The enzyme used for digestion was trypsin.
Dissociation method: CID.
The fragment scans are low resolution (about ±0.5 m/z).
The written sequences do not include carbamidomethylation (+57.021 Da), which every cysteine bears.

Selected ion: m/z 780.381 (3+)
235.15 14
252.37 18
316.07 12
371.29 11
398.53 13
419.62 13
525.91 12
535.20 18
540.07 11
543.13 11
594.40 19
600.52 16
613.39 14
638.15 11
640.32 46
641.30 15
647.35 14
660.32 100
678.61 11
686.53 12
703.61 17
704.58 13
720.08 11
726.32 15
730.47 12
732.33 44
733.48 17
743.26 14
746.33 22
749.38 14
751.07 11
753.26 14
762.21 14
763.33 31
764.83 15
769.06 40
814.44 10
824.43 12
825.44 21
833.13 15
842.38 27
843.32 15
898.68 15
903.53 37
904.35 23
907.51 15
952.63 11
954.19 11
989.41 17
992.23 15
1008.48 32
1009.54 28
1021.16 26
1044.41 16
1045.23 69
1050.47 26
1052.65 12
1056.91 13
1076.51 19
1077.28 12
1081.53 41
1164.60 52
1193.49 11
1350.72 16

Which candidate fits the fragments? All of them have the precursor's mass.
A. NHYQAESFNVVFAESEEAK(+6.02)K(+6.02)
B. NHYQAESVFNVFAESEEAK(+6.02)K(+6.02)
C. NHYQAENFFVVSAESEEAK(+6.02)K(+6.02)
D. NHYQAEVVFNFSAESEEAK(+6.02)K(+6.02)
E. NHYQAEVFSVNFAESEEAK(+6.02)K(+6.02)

The answer is NHYQAEVFSVNFAESEEAK(+6.02)K(+6.02), option E.

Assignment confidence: very strong, 99%
Peak annotations: 1164.60 -> y10, 903.53 -> y8, 842.38 -> b7, 1050.47 -> y9, 904.35 -> y8 isotope, 1076.51 -> b9, 989.41 -> b8, 1350.72 -> y12, 1044.41 -> y18(2+), 726.32 -> b6-17, 843.32 -> b7 isotope, 743.26 -> b6, 749.38 -> y13(2+), 235.15 -> b2-17, 824.43 -> b7-18, 525.91 -> y9(2+), 954.19 -> y17-18(2+), 543.13 -> b4, 814.44 -> y7-18 or a7